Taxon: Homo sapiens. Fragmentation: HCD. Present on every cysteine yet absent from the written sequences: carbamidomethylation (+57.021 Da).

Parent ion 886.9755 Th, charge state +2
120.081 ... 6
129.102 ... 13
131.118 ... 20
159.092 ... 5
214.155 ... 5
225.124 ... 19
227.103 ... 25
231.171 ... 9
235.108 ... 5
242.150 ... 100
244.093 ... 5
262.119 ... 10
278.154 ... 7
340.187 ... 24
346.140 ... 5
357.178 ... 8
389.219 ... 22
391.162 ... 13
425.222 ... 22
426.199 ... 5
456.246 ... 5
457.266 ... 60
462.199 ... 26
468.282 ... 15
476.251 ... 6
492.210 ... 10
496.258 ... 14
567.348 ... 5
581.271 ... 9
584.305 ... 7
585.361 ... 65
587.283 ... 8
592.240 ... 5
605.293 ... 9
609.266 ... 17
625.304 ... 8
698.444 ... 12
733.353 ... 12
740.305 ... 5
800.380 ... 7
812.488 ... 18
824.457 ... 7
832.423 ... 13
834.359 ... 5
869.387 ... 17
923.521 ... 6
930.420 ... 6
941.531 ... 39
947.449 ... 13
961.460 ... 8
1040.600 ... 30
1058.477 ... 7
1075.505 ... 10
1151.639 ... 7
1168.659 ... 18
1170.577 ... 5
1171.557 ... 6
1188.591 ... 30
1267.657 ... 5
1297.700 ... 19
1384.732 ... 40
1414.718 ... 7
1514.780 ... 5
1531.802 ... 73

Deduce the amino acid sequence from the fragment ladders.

The precursor at m/z 886.9755 with charge 2+ has a neutral mass of 1771.936 Da.

For the y series, read from the C-terminus and start from water plus a proton (19.018):
y2 231.171: +212.153 = maybe L/I + V; order not shown
y4 457.266: +226.095 = maybe E + P; order not shown
y5 585.361: +128.095 = K
y6 698.444: +113.083 = L/I
y7 812.488: +114.044 = N
y8 941.531: +129.043 = E
y9 1040.600: +99.069 = V
y10 1168.659: +128.059 = Q
y11 1297.700: +129.041 = E
y12 1384.732: +87.032 = S
y13 1531.802: +147.070 = F
From: last y ion; to: whole peptide (MH+); difference: 241.14 = maybe L/I + Q; order not shown

Take a proton (1.007) as the start and read the b series from the N-terminus:
b2 242.150: +241.143 = maybe L/I + Q; order not shown
b3 389.219: +147.069 = F
b4 476.251: +87.032 = S
b5 605.293: +129.042 = E
b6 733.353: +128.060 = Q
b7 832.423: +99.070 = V
b8 961.460: +129.037 = E
b9 1075.505: +114.045 = N
b10 1188.591: +113.086 = L/I

Result: [241.143 Da]FSEQVENLK[226.095 Da][212.153 Da], incomplete where a mass is shown. L is written for L/I.

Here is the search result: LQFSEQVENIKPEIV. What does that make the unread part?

The gap of 241.143 is LQ, calculated 241.143.
The gap of 226.095 is PE, calculated 226.095.
The gap of 212.153 is IV, calculated 212.152.
The whole peptide comes to 1771.936 Da, against 1771.936 measured.

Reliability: 99%
Annotation: 231.171 y2; 457.266 y4; 585.361 y5; 698.444 y6; 812.488 y7; 941.531 y8; 1040.600 y9; 1168.659 y10; 1297.700 y11; 1384.732 y12; 1531.802 y13; 242.150 b2; 389.219 b3; 476.251 b4; 605.293 b5; 733.353 b6; 832.423 b7; 961.460 b8; 1075.505 b9; 1188.591 b10; 567.348 y5-H2O; 923.521 y8-H2O; 1151.639 y10-NH3; 1514.780 y13-NH3; 225.124 b2-NH3; 587.283 b5-H2O; 1058.477 b9-NH3; 1170.577 b10-H2O; 1171.557 b10-NH3; 214.155 a2; 227.103 int(PE); 235.108 int(FS); 244.093 int(EN); 340.187 int(PEI); 357.178 int(EQV); 456.246 int(VENI); 468.282 int(IKPE); 492.210 int(QFSE); 120.081 immonium F